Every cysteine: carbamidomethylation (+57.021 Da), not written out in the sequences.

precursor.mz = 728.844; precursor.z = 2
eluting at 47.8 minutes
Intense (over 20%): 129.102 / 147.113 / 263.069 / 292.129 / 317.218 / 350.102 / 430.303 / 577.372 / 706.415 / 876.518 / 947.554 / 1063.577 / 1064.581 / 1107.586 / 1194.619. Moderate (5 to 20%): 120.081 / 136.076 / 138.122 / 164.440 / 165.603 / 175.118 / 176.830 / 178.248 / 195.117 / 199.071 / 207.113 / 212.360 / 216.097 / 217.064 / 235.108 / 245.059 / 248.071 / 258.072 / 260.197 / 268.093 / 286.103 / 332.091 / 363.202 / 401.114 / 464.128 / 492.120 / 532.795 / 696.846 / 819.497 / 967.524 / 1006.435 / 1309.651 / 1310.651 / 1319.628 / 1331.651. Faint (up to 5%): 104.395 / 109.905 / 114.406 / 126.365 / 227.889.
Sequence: M[Oxidation]DSCAGLEFLGIK
Probability correct: 99%
Alternatives: none found
From protein: Acetate kinase (ackA, A0A1P8JJ29)
Location: 341-353
Species: Prevotella intermedia
Measured neutral mass: 1455.673 Da
Fragment matches: 120.081 = Imm-F, 129.102 = y1-H2O, 147.113 = y1, 199.071 = b2-CH4SO, 245.059 = b2-H2O, 248.071 = internal-SC, 260.197 = y2, 263.069 = b2, 286.103 = b3-CH4SO, 317.218 = y3, 332.091 = b3-H2O, 350.102 = b3, 430.303 = y4, 492.120 = b4-H2O, 577.372 = y5, 696.846 = parent-CH4SO 2+, 706.415 = y6, 819.497 = y7, 876.518 = y8, 947.554 = y9, 1107.586 = y10, 1194.619 = y11, 1309.651 = y12, 1310.651 = y12 isotope

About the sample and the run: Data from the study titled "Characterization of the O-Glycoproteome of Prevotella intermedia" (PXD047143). The biological material was derived from Prevotella intermedia ATCC 25611 = DSM 20706. Recorded for this sample: strain: ATCC 25611. Cleavage enzyme: trypsin. Source instrument: Orbitrap Fusion Lumos.